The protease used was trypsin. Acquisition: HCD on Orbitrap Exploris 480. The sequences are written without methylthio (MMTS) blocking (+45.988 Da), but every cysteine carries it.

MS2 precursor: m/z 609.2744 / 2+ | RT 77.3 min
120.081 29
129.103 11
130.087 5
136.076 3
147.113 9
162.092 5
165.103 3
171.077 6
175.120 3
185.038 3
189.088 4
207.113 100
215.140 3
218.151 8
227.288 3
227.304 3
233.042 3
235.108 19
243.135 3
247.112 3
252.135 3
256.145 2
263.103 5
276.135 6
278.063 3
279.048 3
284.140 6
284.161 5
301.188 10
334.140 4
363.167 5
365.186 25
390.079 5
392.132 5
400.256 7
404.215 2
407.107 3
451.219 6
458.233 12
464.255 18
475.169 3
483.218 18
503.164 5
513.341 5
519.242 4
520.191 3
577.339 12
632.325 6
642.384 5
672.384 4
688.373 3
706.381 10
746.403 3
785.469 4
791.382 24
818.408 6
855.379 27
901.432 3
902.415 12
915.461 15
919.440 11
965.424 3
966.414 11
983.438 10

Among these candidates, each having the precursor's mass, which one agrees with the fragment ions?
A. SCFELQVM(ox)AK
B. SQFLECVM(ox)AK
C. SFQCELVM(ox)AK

C (SFQCELVM(ox)AK).

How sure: 99%
Peaks accounted for:
mz,ion
147.113,y1
218.151,y2
365.186,y3
464.255,y4
577.339,y5
706.381,y6
855.379,y7
983.438,y8
235.108,b2
363.167,b3
129.103,y1-H2O
130.087,y1-NH3
301.188,y3-CH4SO
400.256,y4-CH4SO
513.341,y5-CH4SO
642.384,y6-CH4SO
688.373,y6-H2O
791.382,y7-CH4SO
919.440,y8-CH4SO
965.424,y8-H2O
966.414,y8-NH3
483.218,y8-H2O 2+
207.113,a2
215.140,internal-EL-CO
243.135,internal-EL
247.112,internal-VM(ox)
276.135,internal-FQ
278.063,internal-QC
279.048,internal-CE
392.132,internal-CEL
407.107,internal-QCE
520.191,internal-QCEL
120.081,imm. F